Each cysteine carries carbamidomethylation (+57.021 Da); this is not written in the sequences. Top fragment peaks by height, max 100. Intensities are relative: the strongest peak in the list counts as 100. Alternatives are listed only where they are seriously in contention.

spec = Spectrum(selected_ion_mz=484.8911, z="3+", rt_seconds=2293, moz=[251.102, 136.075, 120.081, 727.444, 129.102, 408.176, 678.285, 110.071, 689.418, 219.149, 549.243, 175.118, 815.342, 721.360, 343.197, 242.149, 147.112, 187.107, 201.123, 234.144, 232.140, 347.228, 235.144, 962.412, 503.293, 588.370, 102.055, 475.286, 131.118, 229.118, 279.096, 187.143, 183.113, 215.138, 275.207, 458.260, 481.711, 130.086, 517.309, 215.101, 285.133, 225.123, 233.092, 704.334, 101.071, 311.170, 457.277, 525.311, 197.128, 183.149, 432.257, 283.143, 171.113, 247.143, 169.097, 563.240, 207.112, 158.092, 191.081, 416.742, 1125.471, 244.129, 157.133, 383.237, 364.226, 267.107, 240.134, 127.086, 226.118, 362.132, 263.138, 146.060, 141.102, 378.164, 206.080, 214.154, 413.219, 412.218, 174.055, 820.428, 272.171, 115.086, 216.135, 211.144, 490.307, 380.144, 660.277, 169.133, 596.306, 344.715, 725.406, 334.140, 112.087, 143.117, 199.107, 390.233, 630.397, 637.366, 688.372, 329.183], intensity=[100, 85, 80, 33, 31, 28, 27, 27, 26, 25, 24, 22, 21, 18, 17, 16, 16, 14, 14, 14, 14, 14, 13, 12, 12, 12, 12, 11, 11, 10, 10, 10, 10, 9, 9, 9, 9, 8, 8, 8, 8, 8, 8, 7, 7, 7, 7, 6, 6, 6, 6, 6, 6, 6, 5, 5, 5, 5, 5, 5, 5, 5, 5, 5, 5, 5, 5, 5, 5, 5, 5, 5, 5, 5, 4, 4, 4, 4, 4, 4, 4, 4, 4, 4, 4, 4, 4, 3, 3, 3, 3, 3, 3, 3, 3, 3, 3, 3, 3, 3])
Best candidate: IDVYFHEGMEGR (confidence 0.99)
Calculated mass: 1451.6503 Da
Precursor error: +0.8 ppm
Intensity explained: 36%
Order taken from the database: I1-D2, G8-E10
Peak assignments: imm E = 102.055, imm H = 110.071, imm R-NH3 = 112.087, imm F = 120.081, imm Y = 136.075, y1-NH3 = 158.092, y1 = 175.118, a2 = 201.123, b2 = 229.118, y2 = 232.140, internal DVY = 378.164, y7++ = 408.176, y8++ = 481.711, y5 = 549.243, y9++ = 563.240, y6-H2O = 660.277, y6 = 678.285, y7 = 815.342, y8 = 962.412, y9 = 1125.471
Looks chimeric with: DYTIQLSK (2+, m/z 484.26): y1 = 147.112, y2 = 234.144, b2 = 279.096, y3 = 347.228, b3 = 380.144, y4 = 475.286, y5 = 588.370, y6 = 689.418

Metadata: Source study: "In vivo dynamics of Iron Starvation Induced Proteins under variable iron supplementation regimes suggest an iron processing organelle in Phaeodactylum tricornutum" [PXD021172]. Organism of origin: Phaeodactylum tricornutum. Proteolysis: trypsin. What were the spectra measured on? Q Exactive Plus.